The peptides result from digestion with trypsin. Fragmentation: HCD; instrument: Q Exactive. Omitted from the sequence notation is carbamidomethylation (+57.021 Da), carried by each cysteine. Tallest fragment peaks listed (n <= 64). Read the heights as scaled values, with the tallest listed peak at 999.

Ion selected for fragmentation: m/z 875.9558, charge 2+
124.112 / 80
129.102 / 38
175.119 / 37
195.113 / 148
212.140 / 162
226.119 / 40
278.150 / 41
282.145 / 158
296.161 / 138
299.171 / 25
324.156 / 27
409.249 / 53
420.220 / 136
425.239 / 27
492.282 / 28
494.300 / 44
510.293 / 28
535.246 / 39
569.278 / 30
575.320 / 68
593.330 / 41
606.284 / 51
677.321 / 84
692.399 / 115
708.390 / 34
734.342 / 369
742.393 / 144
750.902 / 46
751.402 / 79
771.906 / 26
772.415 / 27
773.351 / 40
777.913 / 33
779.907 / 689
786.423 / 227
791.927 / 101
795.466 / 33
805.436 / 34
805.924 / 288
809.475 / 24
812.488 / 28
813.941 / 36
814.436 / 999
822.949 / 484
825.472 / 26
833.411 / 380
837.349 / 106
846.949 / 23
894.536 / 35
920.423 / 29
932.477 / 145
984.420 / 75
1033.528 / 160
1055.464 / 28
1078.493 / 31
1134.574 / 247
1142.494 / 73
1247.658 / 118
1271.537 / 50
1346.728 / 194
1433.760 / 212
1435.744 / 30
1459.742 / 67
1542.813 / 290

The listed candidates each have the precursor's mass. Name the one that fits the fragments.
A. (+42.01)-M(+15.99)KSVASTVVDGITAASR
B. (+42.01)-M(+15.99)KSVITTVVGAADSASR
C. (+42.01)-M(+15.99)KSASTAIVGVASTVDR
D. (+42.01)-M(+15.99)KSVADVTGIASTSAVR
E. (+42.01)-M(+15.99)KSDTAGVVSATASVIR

(+42.01)-M(+15.99)KSVITTVVGAADSASR, labeled B.

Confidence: 99%
Labelled peaks:
175.119	y1
299.171	internal VGAA
420.220	y4
535.246	y5
606.284	y6
677.321	y7
734.342	y8
833.411	y9
932.477	y10
1033.528	y11
1134.574	y12
1247.658	y13
1346.728	y14
1433.760	y15